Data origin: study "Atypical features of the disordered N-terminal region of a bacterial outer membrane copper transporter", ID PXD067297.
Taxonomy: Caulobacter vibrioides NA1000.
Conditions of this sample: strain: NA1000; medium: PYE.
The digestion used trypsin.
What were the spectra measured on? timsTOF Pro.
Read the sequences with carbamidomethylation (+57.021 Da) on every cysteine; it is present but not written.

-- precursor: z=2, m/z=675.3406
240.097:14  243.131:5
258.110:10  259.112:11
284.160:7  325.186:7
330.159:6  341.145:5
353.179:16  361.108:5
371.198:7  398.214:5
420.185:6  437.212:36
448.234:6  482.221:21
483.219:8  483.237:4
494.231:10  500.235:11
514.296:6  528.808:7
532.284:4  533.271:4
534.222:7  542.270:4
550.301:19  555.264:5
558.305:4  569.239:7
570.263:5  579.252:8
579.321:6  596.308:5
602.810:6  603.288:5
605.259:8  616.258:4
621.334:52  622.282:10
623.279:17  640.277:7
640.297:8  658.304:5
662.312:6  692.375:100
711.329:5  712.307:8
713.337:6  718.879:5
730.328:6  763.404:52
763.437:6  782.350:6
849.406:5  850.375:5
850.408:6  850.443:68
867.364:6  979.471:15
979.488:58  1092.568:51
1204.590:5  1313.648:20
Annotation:
437.212	y3 +FDR
550.301	y4 +L
621.334	y5 +A
692.375	y6 +A
763.404	y7 +A
850.443	y8 +S
979.488	y9 +E
1092.568	y10 +L
258.110	b2 +EQ
371.198	b3 +L
500.235	b4 +E
658.304	b6 +SA
420.185	y3-NH3
532.284	y4-H2O
533.271	y4-NH3
240.097	b2-H2O
353.179	b3-H2O
482.221	b4-H2O
640.297	b6-H2O
711.329	b7-H2O
712.307	b7-NH3
Rank 1: EQLESAAALFDR, very high, 99%
Intensity explained: 65% | Bond coverage: 8 of 11 | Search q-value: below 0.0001 | Protein's organism: Caulobacter vibrioides